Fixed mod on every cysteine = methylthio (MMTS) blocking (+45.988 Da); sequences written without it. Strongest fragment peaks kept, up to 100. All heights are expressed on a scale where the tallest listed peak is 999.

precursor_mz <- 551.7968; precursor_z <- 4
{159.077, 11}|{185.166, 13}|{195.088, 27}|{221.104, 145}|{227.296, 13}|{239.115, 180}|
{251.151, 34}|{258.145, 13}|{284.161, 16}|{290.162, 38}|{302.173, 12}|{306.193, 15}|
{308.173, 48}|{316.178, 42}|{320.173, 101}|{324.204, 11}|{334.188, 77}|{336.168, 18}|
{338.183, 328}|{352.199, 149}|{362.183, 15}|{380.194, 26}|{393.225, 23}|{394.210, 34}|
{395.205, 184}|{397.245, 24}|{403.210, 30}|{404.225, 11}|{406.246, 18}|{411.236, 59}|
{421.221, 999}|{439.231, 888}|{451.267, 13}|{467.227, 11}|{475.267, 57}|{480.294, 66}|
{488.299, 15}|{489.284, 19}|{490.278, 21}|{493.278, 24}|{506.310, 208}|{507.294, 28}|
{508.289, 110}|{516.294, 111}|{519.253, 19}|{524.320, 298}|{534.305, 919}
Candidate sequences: none found
Observed mass: 2203.158 Da

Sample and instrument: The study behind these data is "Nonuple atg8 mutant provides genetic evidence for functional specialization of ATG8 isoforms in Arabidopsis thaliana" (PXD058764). The origin of the sample is Arabidopsis thaliana. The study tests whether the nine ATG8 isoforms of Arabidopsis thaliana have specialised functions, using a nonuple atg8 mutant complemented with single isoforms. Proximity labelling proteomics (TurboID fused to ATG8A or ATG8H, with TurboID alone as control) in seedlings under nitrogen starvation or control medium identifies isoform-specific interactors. Experimental condition: strain: Col-0; material: seedlings, 7-day-old; extract: streptavidin pull-down of biotinylated proteins, on-bead trypsin digest. Protein cleavage by trypsin. Run on Orbitrap Exploris 480, fragmented with HCD.